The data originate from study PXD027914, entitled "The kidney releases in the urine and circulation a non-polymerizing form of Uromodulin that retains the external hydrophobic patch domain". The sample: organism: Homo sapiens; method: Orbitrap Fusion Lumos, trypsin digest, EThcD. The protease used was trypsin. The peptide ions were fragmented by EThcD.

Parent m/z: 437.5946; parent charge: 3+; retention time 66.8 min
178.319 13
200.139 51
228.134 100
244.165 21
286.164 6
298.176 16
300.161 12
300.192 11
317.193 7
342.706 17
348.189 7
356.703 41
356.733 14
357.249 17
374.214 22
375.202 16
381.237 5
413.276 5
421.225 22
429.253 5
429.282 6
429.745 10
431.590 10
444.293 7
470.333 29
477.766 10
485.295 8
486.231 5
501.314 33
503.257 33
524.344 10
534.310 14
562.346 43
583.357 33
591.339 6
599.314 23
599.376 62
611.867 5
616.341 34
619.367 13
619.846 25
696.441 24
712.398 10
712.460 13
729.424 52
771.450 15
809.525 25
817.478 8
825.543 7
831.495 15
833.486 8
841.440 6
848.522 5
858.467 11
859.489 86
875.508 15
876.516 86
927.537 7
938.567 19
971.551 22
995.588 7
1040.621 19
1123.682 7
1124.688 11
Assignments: 244.165 [y2 +PK]; 357.249 [y3 +L]; 470.333 [y4 +I]; 599.376 [y5 +E]; 300.192 [y5 2+]; 712.460 [y6 +L]; 356.733 [y6 2+]; 825.543 [y7 +L]; 413.276 [y7 2+]; 583.357 [z5]; 696.441 [z6 +L]; 809.525 [z7 +L]; 938.567 [z8 +E]; 995.588 [z9 +G]; 1123.682 [z10 +K]; 562.346 [z10 2+]; 619.367 [z11 2+ +N]; 486.231 [b5]; 599.314 [b6 +L]; 712.398 [b7 +L]; 356.703 [b7 2+]; 841.440 [b8 +E]; 421.225 [b8 2+]; 477.766 [b9 2+ +I]; 534.310 [b10 2+ +L]; 317.193 [c3 +GNK]; 374.214 [c4 +G]; 503.257 [c5 +E]; 616.341 [c6 +L]; 729.424 [c7 +L]; 858.467 [c8 +E]; 971.551 [c9 +I]; 1124.688 [z10+H]; 348.189 [b7-NH3 2+]; 431.590 [parent-H2O 3+]
Interpretation: GNKGELLEILPK
Reliability: 0.99
Modifications: none | Formula: C59H103N15O18 | Error: +1.1 ppm | Backbone bonds with an ion: 10 of 11 | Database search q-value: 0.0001 | Measured neutral mass: 1309.762 Da